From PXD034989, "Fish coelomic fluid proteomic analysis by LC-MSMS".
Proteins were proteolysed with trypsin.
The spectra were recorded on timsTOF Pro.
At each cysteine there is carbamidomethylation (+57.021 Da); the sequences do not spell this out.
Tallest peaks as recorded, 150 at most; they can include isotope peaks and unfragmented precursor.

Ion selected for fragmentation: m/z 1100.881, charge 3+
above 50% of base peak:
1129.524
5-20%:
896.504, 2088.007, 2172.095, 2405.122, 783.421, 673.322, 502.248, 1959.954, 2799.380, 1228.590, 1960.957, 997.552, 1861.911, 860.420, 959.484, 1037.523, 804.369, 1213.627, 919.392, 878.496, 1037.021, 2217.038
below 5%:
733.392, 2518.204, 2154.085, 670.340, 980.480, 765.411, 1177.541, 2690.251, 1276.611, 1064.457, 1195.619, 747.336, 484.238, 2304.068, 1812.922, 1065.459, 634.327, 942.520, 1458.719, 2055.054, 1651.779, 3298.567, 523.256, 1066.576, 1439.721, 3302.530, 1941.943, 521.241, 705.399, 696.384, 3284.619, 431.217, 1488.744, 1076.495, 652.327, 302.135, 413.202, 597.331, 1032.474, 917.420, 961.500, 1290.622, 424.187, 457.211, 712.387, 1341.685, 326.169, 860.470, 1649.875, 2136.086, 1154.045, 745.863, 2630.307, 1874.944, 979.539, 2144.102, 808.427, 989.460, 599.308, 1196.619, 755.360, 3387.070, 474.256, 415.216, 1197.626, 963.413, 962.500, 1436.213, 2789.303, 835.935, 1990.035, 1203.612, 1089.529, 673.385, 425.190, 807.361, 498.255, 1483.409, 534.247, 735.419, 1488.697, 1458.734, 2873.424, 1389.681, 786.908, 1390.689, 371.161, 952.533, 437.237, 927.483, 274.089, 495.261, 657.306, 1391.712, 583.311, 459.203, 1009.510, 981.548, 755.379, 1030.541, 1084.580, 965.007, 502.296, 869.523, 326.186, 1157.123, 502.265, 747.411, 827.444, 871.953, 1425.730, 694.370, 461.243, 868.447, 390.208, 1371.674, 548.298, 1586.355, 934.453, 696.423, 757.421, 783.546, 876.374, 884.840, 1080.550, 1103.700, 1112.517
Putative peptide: SITEAPALLTSEPEPIYM(+15.99)LVPLDMPDANTR
Certainty: confident
Next best: none
Elemental formula: C145H234N34O49S2
Intensity explained: 76%
Bonds covered: 21 of 29
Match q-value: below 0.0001
Precursor neutral mass: 3299.621 Da
Residues whose order the peaks leave open: S1-E4, P13-E14, P15-I16, P25-D26, N28-R30
Marked peaks: 390.208 y3+; 461.243 y4+; 673.322 y6+; 804.369 y7+; 919.392 y8+; 1032.474 y9+; 1129.524 y10+; 1228.590 y11+; 1341.685 y12+; 1488.697 y13+; 1651.779 y14+; 1861.911 y16+; 2088.007 y18+; 2217.038 y19+; 2304.068 y20+; 2405.122 y21+; 2518.204 y22+; 2799.380 y25+; 431.217 b4+; 502.248 b5+; 599.308 b6+; 670.340 b7+; 783.421 b8+; 896.504 b9+; 997.552 b10+; 1084.580 b11+; 1213.627 b12+; 1439.721 b14+; 1649.875 b16+; 1812.922 b17+; 1959.954 b18+; 2172.095 b20+; 413.202 b4-H2O+; 484.238 b5-H2O+; 652.327 b7-H2O+; 765.411 b8-H2O+; 878.496 b9-H2O+; 979.539 b10-H2O+; 1066.576 b11-H2O+; 1195.619 b12-H2O+; 1941.943 b18-H2O+; 2055.054 b19-H2O+; 2154.085 b20-H2O+; 474.256 a5+; 2144.102 a20+; 302.135 internal-TEA; 326.169 internal-PLD; 415.216 internal-ITEA; 424.187 internal-IYM(+15.99); 437.237 internal-PEPI; 457.211 internal-PLDM; 521.241 internal-PIYM(+15.99); 523.256 internal-YM(+15.99)LV; 634.327 internal-PIYM(+15.99)L; 733.392 internal-PIYM(+15.99)LV; 747.336 internal-PEPIYM(+15.99); 425.190 internal-IYM(+15.99) iso1; 1196.619 b12-H2O+ iso1; 1197.626 b12-H2O+ iso2; 1960.957 b18+ iso1